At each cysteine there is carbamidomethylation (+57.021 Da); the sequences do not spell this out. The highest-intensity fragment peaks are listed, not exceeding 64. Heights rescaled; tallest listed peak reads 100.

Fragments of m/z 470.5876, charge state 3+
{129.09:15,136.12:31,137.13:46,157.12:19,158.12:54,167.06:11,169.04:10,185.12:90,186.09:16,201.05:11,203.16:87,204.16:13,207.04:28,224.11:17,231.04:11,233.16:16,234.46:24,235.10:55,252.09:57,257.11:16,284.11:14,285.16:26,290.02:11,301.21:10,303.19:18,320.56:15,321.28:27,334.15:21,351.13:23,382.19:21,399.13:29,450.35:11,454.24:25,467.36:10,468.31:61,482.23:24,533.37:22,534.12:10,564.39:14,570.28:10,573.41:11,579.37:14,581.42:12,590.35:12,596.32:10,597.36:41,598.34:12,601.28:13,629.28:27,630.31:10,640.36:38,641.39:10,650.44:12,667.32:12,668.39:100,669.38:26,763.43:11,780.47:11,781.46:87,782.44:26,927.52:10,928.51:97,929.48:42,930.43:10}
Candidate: MVNHFIAEFK[+8.0142]R[+10.0083] (confidence 99%)
Mods: a heavy SILAC label on K10 and a heavy SILAC label on R11 | Formula: C52[13C]12H98N12[15N]6O15S | Monoisotopic mass: 1408.7404 Da | Mass error: +0.4 ppm | Explained intensity: 53% | Bonds covered: 10 of 10 | Taxon: Homo sapiens | Residues whose order the peaks leave open: none
Identified fragments: 668.39 (y5), 928.51 (y7), 185.12 (y1), 203.16 (a2), 781.46 (y6), 468.31 (y3), 929.48 (y7 M+1), 597.36 (y4), 640.36 (y10++), 321.28 (y2), 629.28 (b5), 669.38 (y5 M+1), 782.44 (y6 M+1), 454.24 (a4), 482.23 (b4), 533.37 (y8++), 303.19 (y2-H2O), 579.37 (y4-H2O), 590.35 (y9++), 598.34 (y4 M+1), 231.04 (b2), 630.31 (b5 M+1)

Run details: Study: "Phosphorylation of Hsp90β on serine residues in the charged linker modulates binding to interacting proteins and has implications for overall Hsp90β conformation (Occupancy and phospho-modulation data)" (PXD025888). Species sampled: Homo sapiens. Acquisition instrument: Orbitrap Fusion. Fragment m/z values are accurate only to about 0.5.